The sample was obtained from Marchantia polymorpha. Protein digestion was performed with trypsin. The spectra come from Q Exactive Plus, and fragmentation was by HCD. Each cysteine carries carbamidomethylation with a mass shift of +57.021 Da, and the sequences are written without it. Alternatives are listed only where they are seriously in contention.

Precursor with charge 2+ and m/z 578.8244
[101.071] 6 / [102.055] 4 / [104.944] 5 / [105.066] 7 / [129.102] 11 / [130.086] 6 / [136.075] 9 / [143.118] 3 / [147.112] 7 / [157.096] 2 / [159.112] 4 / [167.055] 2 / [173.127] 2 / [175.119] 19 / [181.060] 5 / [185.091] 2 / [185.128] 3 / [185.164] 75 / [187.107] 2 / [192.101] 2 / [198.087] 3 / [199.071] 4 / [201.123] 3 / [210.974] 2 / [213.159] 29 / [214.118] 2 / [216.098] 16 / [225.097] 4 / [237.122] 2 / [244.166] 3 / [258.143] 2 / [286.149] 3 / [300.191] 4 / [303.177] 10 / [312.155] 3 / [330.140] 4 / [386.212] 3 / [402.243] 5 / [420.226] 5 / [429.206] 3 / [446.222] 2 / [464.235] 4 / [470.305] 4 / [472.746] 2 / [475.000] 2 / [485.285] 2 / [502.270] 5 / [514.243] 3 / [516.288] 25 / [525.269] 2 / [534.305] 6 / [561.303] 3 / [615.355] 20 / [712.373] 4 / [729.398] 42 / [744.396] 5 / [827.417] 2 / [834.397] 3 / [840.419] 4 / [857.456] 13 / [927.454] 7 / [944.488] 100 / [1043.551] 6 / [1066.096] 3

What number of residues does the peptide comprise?
10 amino acid residues.

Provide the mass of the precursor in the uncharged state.
Result 1155.634 Da; calc: (m/z − 1.00728) × 2.

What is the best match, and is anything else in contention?
LVSQNVNVQR
Assignment confidence: 0.99

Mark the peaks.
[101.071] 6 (imm(Q)) / [102.055] 4 (?) / [104.944] 5 (?) / [105.066] 7 (?) / [129.102] 11 (?) / [130.086] 6 (?) / [136.075] 9 (?) / [143.118] 3 (?) / [147.112] 7 (?) / [157.096] 2 (?) / [159.112] 4 (internal VS-CO) / [167.055] 2 (?) / [173.127] 2 (?) / [175.119] 19 (y1) / [181.060] 5 (?) / [185.091] 2 (?) / [185.128] 3 (?) / [185.164] 75 (a2) / [187.107] 2 (internal VS) / [192.101] 2 (?) / [198.087] 3 (internal SQ-H2O) / [199.071] 4 (?) / [201.123] 3 (?) / [210.974] 2 (?) / [213.159] 29 (b2) / [214.118] 2 (internal NV) / [216.098] 16 (internal SQ) / [225.097] 4 (?) / [237.122] 2 (?) / [244.166] 3 (?) / [258.143] 2 (?) / [286.149] 3 (y2-NH3) / [300.191] 4 (b3) / [303.177] 10 (y2) / [312.155] 3 (?) / [330.140] 4 (internal SQN) / [386.212] 3 (?) / [402.243] 5 (y3) / [420.226] 5 (?) / [429.206] 3 (internal VSQN) / [446.222] 2 (?) / [464.235] 4 (y8-NH3 2+) / [470.305] 4 (?) / [472.746] 2 (y8 2+) / [475.000] 2 (?) / [485.285] 2 (?) / [502.270] 5 (?) / [514.243] 3 (?) / [516.288] 25 (y4) / [525.269] 2 (b5-NH3) / [534.305] 6 (?) / [561.303] 3 (?) / [615.355] 20 (y5) / [712.373] 4 (y6-NH3) / [729.398] 42 (y6) / [744.396] 5 (?) / [827.417] 2 (?) / [834.397] 3 (?) / [840.419] 4 (?) / [857.456] 13 (y7) / [927.454] 7 (y8-NH3) / [944.488] 100 (y8) / [1043.551] 6 (y9) / [1066.096] 3 (?)

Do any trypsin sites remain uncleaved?
No.

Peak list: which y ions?
y1, y2, y3, y4, y5, y6, y7, y8 and y9.

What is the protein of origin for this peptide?
Glycosylphosphatidylinositol anchor attachment 1 protein (AXG93_2210s1020, A0A176VWM4), residues 89 to 98.

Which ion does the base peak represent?
m/z 944.488 corresponds to y8, i.e. the last 8 residues (SQNVNVQR), charge 1+.